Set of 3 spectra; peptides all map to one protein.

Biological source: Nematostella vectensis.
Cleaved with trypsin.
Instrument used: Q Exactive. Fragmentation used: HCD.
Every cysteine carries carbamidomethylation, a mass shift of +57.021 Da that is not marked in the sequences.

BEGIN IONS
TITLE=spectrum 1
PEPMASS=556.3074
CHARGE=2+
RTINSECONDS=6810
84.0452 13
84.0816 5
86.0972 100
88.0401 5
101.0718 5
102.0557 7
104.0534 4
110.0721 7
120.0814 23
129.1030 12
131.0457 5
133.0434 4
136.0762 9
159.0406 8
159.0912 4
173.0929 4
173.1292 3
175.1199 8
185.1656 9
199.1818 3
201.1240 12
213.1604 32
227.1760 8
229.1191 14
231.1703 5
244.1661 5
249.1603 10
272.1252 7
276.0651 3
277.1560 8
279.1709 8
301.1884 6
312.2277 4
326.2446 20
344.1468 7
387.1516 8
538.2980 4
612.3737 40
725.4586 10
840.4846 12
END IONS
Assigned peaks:
  244.1661 y2
  301.1884 y3
  612.3737 y6
  725.4586 y7
  840.4846 y8
  159.0406 b1
  272.1252 b2
  387.1516 b3
  129.1030 y1-H2O
  249.1603 y5-H2O++
  131.0457 a1
  201.1240 int LD-CO
  229.1191 int LD
  84.0816 imm K-NH3
  86.0972 imm L/I
  88.0401 imm D
Sequence: [Carbamyl]-DLDIPTLGPK, high, 85%

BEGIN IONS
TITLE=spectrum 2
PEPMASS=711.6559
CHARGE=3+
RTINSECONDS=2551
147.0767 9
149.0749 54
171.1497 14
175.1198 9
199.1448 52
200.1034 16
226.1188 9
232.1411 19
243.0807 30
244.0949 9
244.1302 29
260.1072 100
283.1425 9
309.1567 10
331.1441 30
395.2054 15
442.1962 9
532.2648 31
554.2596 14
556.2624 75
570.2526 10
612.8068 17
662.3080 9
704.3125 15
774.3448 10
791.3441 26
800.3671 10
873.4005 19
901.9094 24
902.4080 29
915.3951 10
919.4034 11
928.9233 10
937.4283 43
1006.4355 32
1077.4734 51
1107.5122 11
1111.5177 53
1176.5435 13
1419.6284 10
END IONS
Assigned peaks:
  175.1198 y1
  232.1411 y2
  395.2054 y3
  532.2648 y4
  704.3125 y6
  791.3441 y7
  919.4034 y8
  1006.4355 y9
  1077.4734 y10
  1176.5435 y11
  1419.6284 y13
  774.3448 y14++
  873.4005 y16++
  901.9094 y17++
  937.4283 y18++
  260.1072 b2
  331.1441 b3
  243.0807 b2-NH3
  200.1034 int QA
  226.1188 int AGP
  244.0949 int QD
  442.1962 int PTQD
  570.2526 int PTQDQ
  902.4080 y17++ isotope
Sequence: MQAGPTQDQVASQSGDHYGR, very high, 99%

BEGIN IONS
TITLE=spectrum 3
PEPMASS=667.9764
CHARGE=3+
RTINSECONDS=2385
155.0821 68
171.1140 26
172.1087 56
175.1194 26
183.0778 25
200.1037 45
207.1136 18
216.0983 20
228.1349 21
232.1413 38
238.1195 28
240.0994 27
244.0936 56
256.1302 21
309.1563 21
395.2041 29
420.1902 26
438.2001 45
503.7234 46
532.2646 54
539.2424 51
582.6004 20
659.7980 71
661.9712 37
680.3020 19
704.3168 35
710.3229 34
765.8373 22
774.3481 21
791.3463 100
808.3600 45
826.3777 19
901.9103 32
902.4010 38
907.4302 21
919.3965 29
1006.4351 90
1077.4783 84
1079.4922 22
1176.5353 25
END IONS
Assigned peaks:
  175.1194 y1
  232.1413 y2
  395.2041 y3
  532.2646 y4
  704.3168 y6
  791.3463 y7
  919.3965 y8
  1006.4351 y9
  503.7234 y9++
  1077.4783 y10
  539.2424 y10++
  1176.5353 y11
  710.3229 y13++
  774.3481 y14++
  582.6004 y16+++
  901.9103 y17++
  200.1037 b2
  826.3777 b8
  765.8373 y14-NH3++
  183.0778 b2-NH3
  240.0994 b3-NH3
  438.2001 b5-NH3
  680.3020 b7-H2O
  808.3600 b8-H2O
  907.4302 b9-H2O
  172.1087 a2
  661.9712 precursor-H2O+++
  155.0821 int GP
  171.1140 int VA
  216.0983 int SQ
  228.1349 int QV
  238.1195 int GPT-H2O
  244.0936 int QD
  256.1302 int GPT
Sequence: QAGPTQDQVASQSGDHYGR, very high, 99%

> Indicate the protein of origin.
Myophilin-like protein (NEMVEDRAFT_v1g203298, A7RWR1).

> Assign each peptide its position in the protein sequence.
DLDIPTLGPK (136-145), MQAGPTQDQVASQSGDHYGR (168-187), QAGPTQDQVASQSGDHYGR (169-187).

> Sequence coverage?
30 of 196 residues; coverage 15%.